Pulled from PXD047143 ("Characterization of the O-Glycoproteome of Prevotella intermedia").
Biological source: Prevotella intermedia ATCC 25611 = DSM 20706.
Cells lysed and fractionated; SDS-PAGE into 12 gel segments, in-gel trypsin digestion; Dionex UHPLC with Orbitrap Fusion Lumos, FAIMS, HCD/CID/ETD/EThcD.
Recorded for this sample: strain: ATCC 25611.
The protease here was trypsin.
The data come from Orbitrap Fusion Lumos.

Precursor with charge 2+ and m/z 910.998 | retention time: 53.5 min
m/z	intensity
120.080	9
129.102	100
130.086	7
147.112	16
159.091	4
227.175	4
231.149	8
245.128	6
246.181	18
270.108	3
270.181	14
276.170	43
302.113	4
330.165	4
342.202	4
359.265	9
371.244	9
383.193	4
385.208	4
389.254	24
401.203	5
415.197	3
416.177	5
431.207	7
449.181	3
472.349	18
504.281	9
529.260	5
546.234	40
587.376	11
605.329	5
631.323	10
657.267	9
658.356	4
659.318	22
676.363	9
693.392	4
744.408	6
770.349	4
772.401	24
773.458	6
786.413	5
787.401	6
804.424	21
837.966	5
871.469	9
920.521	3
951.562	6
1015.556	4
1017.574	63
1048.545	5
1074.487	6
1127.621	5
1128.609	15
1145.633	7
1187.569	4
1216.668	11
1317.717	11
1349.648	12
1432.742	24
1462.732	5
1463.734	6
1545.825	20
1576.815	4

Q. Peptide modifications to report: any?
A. None to report.

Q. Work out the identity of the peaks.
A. 147.112: y1 +K | 246.181: y2 +V | 359.265: y3 +L | 472.349: y4 +L | 587.376: y5 +D | 773.458: y6 +W | 920.521: y7 +F | 1017.574: y8 +P | 1145.633: y9 +Q | 1216.668: y10 +A | 1317.717: y11 +T | 1432.742: y12 +D | 1545.825: y13 +I | 276.170: b2 +FK | 389.254: b3 +I | 504.281: b4 +D | 605.329: b5 +T | 676.363: b6 +A | 804.424: b7 +Q | 1048.545: b9 +PF | 1349.648: b11 +WD | 1462.732: b12 +L | 129.102: y1-H2O | 130.086: y1-NH3 | 1127.621: y9-H2O | 1128.609: y9-NH3 | 371.244: b3-H2O | 658.356: b6-H2O | 786.413: b7-H2O | 787.401: b7-NH3 | 227.175: internal LL | 245.128: internal PF | 302.113: internal WD | 330.165: internal IDT | 342.202: internal DLL | 401.203: internal IDTA | 415.197: internal WDL | 416.177: internal DTAQ | 431.207: internal PFW | 449.181: internal FWD | 546.234: internal PFWD | 659.318: internal PFWDL | 772.401: internal PFWDLL | 120.080: F immonium | 159.091: W immonium | 1463.734: b12 M+1

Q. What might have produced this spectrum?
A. {"FKIDTAQPFWDLLVK": "confident, 99%"}

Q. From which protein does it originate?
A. Cytosol non-specific dipeptidase (CTM62_07765, A0A2D3L7S6), residues 462 to 476 (shared; other genes: 13).